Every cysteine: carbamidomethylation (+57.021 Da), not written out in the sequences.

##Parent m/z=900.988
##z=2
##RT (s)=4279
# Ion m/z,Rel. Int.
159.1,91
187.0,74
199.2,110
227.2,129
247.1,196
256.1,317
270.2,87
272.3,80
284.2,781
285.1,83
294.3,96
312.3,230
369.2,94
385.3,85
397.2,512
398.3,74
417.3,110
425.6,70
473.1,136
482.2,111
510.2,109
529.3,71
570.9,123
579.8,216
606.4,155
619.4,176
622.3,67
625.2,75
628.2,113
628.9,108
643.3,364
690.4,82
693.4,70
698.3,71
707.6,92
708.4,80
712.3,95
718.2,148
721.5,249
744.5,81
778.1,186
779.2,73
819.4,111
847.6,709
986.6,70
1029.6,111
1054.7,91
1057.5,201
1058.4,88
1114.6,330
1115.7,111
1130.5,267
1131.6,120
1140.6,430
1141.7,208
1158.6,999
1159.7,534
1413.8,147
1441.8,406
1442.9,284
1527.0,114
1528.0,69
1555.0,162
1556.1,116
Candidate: IRFPGFEPLTPWILD 99%
PTMs: none
Theoretical neutral mass: 1799.9610 Da
From protein: Interleukin enhancer-binding factor 2 (ILF2, Q12905)
Precursor neutral mass: 1799.961 Da
Order not fixed by the main ion series: I1-R2, P4-F6, P8-L9, P11-W12, L14-D15
Labelled peaks: 159.1 = imm W | 247.1 = y2 | 270.2 = b2 | 417.3 = b3 | 579.8 = b10^2+ | 625.2 = y5-18 | 643.3 = y5 | 690.4 = a6 | 718.2 = b6 | 721.5 = b12^2+ | 744.5 = y6 | 778.1 = b13^2+ | 819.4 = a7 | 847.6 = b7 | 1029.6 = a9 | 1057.5 = b9 | 1058.4 = b9 isotope | 1140.6 = b10-18 | 1141.7 = b10-18 isotope | 1158.6 = b10 | 1159.7 = b10 isotope | 1441.8 = b12 | 1442.9 = b12 isotope | 1555.0 = b13 | 1556.1 = b13 isotope

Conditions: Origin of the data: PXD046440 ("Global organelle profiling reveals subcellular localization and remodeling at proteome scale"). The study covers Homo sapiens and Human coronavirus OC43. Sample conditions: strain: HEK293; material: cells. Protease used: trypsin. Fragment spectra were generated by HCD and measured on Orbitrap Fusion Lumos. Low-resolution MS/MS; allow 0.5 m/z on fragment masses.